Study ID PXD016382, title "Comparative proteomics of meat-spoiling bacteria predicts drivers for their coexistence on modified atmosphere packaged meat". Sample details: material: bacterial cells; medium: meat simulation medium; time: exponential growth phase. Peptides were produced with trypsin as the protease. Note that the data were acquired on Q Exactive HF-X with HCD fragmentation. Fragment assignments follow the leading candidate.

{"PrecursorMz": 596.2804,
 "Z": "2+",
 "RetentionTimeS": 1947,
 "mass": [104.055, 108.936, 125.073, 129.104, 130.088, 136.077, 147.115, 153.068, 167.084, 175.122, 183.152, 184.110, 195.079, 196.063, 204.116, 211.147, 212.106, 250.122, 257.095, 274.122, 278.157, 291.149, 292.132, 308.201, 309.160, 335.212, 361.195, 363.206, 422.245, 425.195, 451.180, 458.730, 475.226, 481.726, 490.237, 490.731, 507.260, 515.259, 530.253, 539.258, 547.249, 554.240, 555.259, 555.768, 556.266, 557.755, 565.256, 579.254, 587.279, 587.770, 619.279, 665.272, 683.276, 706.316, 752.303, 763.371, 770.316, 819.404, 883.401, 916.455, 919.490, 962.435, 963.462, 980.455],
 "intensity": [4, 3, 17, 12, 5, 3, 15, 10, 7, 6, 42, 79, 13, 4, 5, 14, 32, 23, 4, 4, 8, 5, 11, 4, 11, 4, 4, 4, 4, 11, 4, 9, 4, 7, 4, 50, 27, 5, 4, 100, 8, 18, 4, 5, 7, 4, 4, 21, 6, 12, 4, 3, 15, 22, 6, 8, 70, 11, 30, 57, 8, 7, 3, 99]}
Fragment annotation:
| m/z | ion |
|---|---|
| 147.115 | y(1) |
| 278.157 | y(2) |
| 425.195 | y(3) |
| 554.240 | y(4) |
| 683.276 | y(5) |
| 770.316 | y(6) |
| 883.401 | y(7) |
| 980.455 | y(8) |
| 490.731 | y(8)²⁺ |
| 539.258 | y(9)²⁺ |
| 212.106 | b(2) |
| 309.160 | b(3) |
| 422.245 | b(4) |
| 129.104 | y(1)-H2O |
| 130.088 | y(1)-NH3 |
| 361.195 | y(3)-CH4SO |
| 490.237 | y(4)-CH4SO |
| 619.279 | y(5)-CH4SO |
| 665.272 | y(5)-H2O |
| 706.316 | y(6)-CH4SO |
| 752.303 | y(6)-H2O |
| 819.404 | y(7)-CH4SO |
| 916.455 | y(8)-CH4SO |
| 458.730 | y(8)-CH4SO²⁺ |
| 481.726 | y(8)-H2O²⁺ |
| 507.260 | y(9)-CH4SO²⁺ |
| 530.253 | y(9)-H2O²⁺ |
| 195.079 | b(2)-NH3 |
| 291.149 | b(3)-H2O |
| 292.132 | b(3)-NH3 |
| 184.110 | a(2) |
| 587.279 | parent-H2O²⁺ |
| 587.770 | parent-NH3²⁺ |
| 183.152 | internal-PI-CO |
| 211.147 | internal-PI |
| 308.201 | internal-PPI |
| 556.266 | internal-PISEE |
| 104.055 | immonium M |
Candidate peptides: {"NPPISEEM[+15.9949]MK": 0.95}
Elemental formula: C49H82N12O18S2 | Precursor error: +12.7 ppm | Explained intensity: 82% | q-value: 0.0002 | Observed mass: 1190.546 Da